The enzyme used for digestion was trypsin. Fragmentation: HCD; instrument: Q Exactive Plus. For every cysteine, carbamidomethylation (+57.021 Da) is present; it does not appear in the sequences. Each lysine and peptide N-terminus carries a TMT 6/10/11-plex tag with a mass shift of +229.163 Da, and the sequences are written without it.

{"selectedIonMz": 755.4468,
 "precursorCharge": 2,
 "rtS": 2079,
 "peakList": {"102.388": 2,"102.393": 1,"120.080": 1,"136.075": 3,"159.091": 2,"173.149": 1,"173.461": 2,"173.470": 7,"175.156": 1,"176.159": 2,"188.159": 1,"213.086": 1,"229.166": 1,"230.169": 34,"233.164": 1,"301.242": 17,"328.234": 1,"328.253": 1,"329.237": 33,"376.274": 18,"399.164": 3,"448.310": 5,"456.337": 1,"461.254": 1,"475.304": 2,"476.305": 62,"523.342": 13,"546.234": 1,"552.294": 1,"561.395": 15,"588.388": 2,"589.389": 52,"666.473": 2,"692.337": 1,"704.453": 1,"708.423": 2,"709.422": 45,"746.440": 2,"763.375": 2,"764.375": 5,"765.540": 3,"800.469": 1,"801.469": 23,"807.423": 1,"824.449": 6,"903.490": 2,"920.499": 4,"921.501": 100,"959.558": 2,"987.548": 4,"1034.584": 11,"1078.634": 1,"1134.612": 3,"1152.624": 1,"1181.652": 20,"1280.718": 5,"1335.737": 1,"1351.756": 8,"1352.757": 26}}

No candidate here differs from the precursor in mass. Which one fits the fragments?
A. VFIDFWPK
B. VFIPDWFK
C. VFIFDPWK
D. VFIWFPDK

Candidate B.

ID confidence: almost certain, 99%
Marked peaks: 376.274 y1, 523.342 y2, 709.422 y3, 824.449 y4, 921.501 y5, 461.254 y5 2+, 1034.584 y6, 1181.652 y7, 329.237 b1, 476.305 b2, 589.389 b3, 801.469 b5, 987.548 b6, 1134.612 b7, 807.423 y4-NH3, 903.490 y5-H2O, 301.242 a1, 448.310 a2, 561.395 a3, 959.558 a6, 746.440 precursor-H2O 2+, 213.086 int. PD, 399.164 int. PDW, 546.234 int. PDWF, 120.080 Imm-F, 159.091 Imm-W, 230.169 intact tag